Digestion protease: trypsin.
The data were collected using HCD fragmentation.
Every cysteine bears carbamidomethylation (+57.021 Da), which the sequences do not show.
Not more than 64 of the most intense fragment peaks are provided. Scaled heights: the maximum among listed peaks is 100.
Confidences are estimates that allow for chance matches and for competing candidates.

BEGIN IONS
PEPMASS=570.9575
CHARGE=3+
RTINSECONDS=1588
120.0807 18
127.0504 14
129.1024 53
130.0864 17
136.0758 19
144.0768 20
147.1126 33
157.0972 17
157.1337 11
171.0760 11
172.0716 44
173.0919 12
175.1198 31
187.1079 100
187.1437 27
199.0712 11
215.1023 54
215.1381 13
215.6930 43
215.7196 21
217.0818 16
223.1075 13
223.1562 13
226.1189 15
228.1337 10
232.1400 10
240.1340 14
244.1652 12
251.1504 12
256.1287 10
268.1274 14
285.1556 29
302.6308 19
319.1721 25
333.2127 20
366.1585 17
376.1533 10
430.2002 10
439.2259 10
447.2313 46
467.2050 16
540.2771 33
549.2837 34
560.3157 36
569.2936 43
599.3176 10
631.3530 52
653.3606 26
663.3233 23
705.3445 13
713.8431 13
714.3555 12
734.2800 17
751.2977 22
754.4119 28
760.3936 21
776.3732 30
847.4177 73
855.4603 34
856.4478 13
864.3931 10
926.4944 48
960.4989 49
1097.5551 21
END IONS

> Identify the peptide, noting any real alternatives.
NGLTPMHLAAQEDSVK
Posterior probability: 90%

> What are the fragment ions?
129.10: y1-H2O, 130.09: y1-NH3, 144.08: a2, 147.11: y1, 172.07: b2, 268.13: b3-NH3, 285.16: b3, 333.21: y3, 366.16: internal PMH, 467.21: internal TPMH, 540.28: y10-H2O++, 549.28: y10++, 663.32: y12++, 705.34: y6, 713.84: y13++, 776.37: y7, 847.42: y8, 960.50: y9, 1097.56: y10
Another precursor seems to contribute: DVATTITTYR/2 at m/z 570.80, with 175.12: y1, 215.10: b2, 439.23: y3, 653.36: y5, 754.41: y6, 855.46: y7, 926.49: y8